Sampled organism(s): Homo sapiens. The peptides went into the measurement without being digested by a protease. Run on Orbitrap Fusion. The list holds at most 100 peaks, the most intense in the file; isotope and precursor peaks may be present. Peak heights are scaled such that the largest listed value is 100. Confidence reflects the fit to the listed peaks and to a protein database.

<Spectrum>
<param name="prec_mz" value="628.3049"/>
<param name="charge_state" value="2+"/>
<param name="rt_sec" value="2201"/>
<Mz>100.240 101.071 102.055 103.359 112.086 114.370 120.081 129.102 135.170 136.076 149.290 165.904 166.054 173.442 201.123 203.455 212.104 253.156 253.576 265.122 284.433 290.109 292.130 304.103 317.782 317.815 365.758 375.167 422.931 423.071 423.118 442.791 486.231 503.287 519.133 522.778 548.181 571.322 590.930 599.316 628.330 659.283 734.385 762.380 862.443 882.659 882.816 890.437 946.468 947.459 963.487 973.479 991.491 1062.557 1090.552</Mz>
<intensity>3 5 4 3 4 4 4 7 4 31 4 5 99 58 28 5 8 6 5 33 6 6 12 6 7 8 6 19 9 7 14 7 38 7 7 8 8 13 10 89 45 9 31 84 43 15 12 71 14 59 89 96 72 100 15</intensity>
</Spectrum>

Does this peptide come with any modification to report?
Yes, record oxidation on M10.

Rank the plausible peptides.
REAEIYQTVM[Oxidation]
Assignment confidence: very high

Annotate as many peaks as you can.
101.071: imm. Q, 102.055: imm. E, 112.086: imm. R-NH3, 136.076: imm. Y, 166.054: y1, 201.123: y2-CH4SO, 265.122: y2, 292.130: YQ internal, 486.231: b4, 571.322: a5, 599.316: b5, 734.385: a6, 762.380: b6, 862.443: a7, 890.437: b7, 963.487: a8, 973.479: b8-H2O, 991.491: b8, 1062.557: a9, 1090.552: b9

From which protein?
TGF-beta receptor type-1 (TGFBR1, P36897), residues 244 to 253 (shared; other genes: 2).

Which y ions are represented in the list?
y1 and y2.

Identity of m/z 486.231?
The peak at m/z 486.231 is assigned to b4, which represents the first 4 residues (REAE), charge 1+.

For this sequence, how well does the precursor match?
The calculated m/z equals 628.3030; accordingly, the error equals +3.0 ppm.